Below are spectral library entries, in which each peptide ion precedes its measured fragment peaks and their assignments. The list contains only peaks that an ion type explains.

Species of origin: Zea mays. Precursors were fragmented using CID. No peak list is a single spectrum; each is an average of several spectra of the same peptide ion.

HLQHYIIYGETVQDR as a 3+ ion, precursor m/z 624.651
290.139	13	y2
340.164	21	b5^2
396.710	34	b6^2
397.206	18	b6^2+i
418.199	11	y3
453.251	16	b7^2
484.226	11	y8^2
516.259	50	b4
618.315	13	y5
669.327	11	b11-H2O^2
679.322	60	b5
747.358	14	y6
792.403	25	b6
804.372	100	y7
905.484	28	b7
967.424	47	y8
968.441	22	y8+i
1080.504	27	y9
Probability correct: 99%

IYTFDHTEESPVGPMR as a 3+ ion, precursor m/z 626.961
277.149	29	b2
328.670	12	y6^2
460.220	28	y4
559.294	12	y5
568.767	8	b9^2
603.249	11	b10-H2O^2
611.271	8	y11-H2O^2
620.289	7	y11^2
656.347	32	y6
743.373	10	y7
751.318	6	y13^2
793.336	8	y14-NH3^2
801.852	100	y14^2
874.384	13	y15-H2O^2
878.404	6	b7
883.379	37	y15^2
883.895	30	y15^2+i
1001.476	8	y9
1102.513	11	y10
1136.442	6	b9
Probability correct: 99%

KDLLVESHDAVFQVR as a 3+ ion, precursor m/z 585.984
340.180	8	b3-NH3
357.206	11	b3
402.239	11	y3
441.262	8	internal-DLLV
442.294	9	a4
461.746	9	b8^2
470.289	12	b4
486.248	21	y8^2
510.746	12	b9-NH3^2
519.258	37	b9^2
529.763	30	y9^2
541.361	5	a5
546.265	7	b10-NH3^2
549.305	61	y4
554.777	24	b10^2
569.356	11	b5
579.971	16	precursor-H2O^3
580.301	62	precursor-NH3^3
594.284	24	y10^2
604.310	12	b11^2
643.818	51	y11^2
648.372	50	y5
698.397	17	b6
700.359	51	y12^2
719.409	80	y6
756.901	51	y13^2
767.417	10	b7-H2O
785.428	22	b7
814.414	89	y14^2
834.435	100	y7
971.491	20	y8
1058.521	23	y9
1187.563	20	y10
Probability correct: 99%